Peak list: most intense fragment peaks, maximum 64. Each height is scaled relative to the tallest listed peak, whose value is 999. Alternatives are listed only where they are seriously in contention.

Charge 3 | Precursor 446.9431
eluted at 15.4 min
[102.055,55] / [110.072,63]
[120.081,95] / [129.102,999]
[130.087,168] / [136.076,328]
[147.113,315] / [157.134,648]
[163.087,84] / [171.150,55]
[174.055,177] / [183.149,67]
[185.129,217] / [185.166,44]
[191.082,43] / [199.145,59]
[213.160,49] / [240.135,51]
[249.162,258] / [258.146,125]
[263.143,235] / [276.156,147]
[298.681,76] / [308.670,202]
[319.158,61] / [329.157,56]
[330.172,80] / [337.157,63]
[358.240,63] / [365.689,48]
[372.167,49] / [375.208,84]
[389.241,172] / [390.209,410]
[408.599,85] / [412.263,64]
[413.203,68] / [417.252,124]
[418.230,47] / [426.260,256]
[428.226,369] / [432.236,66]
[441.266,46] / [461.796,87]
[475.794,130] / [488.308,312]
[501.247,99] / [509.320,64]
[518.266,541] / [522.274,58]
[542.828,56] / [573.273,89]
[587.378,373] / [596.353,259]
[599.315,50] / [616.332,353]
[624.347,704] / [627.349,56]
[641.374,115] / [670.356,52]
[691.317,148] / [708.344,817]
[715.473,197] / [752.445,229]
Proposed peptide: DGRVPVKVVIEK (confident)
Modified residues: none; Calculated monoisotopic mass: 1337.8031 Da; Precursor error: +3.3 ppm; Intensity explained: 47%; Protein: Amino acid-binding ACT (MMP1701, Q6LWK8); Location: 42-53; Observed mass: 1337.807 Da; Order not shown by the fragments: G2-R3
Assigned peaks: 102.06 is imm(E); 129.10 is y1-H2O; 130.09 is y1-NH3; 147.11 is y1; 258.15 is y2-H2O; 263.14 is b5++; 276.16 is y2; 329.16 is b3; 358.24 is y6++; 389.24 is y3; 408.60 is y11+++; 417.25 is b8-H2O++; 426.26 is b8++; 428.23 is b4; 441.27 is precursor-NH3+++; 475.79 is b9++; 488.31 is y4; 587.38 is y5; 596.35 is a6; 624.35 is b6; 715.47 is y6; 752.45 is b7

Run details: The study's record names Nitratidesulfovibrio vulgaris str. Hildenborough and Methanococcus maripaludis S2. Recorded for this sample: treatment: monoculture; material: whole cells; medium: CCMA medium, anaerobic, 37 °C; time: stationary phase. The peptides result from digestion with trypsin. Instrument and fragmentation method: Orbitrap Exploris 480, HCD.